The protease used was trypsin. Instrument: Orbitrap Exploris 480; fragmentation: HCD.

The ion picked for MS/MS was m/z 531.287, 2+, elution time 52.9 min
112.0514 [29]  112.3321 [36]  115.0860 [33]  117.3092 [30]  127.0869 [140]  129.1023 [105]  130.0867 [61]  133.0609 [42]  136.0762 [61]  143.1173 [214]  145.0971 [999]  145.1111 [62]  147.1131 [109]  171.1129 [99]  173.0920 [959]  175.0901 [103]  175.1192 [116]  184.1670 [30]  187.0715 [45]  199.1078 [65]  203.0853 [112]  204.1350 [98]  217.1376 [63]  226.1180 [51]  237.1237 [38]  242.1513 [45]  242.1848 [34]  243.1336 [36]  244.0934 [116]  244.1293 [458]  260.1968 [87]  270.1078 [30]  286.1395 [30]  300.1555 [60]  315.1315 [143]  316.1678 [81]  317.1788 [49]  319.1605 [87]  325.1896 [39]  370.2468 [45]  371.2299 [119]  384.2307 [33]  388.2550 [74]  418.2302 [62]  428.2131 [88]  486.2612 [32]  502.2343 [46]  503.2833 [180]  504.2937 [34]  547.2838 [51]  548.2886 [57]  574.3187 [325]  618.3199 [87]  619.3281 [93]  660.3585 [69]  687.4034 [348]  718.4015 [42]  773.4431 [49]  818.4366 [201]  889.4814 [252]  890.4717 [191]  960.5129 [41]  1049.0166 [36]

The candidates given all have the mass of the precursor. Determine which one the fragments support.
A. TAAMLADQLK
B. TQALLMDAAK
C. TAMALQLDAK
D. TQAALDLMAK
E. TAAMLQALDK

TAAMLADQLK, candidate A.

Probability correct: 0.99
Peak identities: 147.1131 -> y1, 260.1968 -> y2, 388.2550 -> y3, 503.2833 -> y4, 574.3187 -> y5, 687.4034 -> y6, 818.4366 -> y7, 889.4814 -> y8, 960.5129 -> y9, 173.0920 -> b2, 244.1293 -> b3, 129.1023 -> y1-H2O, 130.0867 -> y1-NH3, 242.1848 -> y2-H2O, 370.2468 -> y3-H2O, 371.2299 -> y3-NH3, 226.1180 -> b3-H2O, 145.0971 -> a2, 175.0901 -> int AM-CO, 187.0715 -> int AD, 203.0853 -> int AM, 242.1513 -> int QL, 244.0934 -> int DQ, 300.1555 -> int LAD, 315.1315 -> int ADQ, 316.1678 -> int AML, 428.2131 -> int LADQ